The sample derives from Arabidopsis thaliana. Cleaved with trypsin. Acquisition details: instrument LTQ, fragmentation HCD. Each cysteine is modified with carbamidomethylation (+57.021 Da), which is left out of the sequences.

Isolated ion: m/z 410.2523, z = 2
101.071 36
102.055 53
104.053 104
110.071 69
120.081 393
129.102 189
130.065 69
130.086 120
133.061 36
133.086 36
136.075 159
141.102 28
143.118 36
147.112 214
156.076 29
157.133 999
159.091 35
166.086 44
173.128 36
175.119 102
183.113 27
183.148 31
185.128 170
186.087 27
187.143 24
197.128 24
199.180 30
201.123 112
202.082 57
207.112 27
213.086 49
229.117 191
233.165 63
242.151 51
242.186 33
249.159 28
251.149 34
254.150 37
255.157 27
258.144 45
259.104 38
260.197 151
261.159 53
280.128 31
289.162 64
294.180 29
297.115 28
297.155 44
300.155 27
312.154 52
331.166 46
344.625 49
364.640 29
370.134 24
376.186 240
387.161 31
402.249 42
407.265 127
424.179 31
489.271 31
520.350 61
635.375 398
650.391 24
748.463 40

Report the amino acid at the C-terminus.
K = lysine.

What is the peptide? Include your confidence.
{"AIDIFLK": 0.98}

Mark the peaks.
- a2, 157.133
- y5, 635.375
- immonium F, 120.081
- int. DIF, 376.186
- y1, 147.112
- int. ID, 229.117
- y1-H2O, 129.102
- b2, 185.128
- y2, 260.197
- y3, 407.265
- y1-NH3, 130.086
- int. ID-CO, 201.123
- int. IF-CO, 233.165
- y4, 520.350
- int. IF, 261.159
- y6, 748.463
- y2-H2O, 242.186
- int. IDIF, 489.271
- b3, 300.155

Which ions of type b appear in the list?
b2 and b3.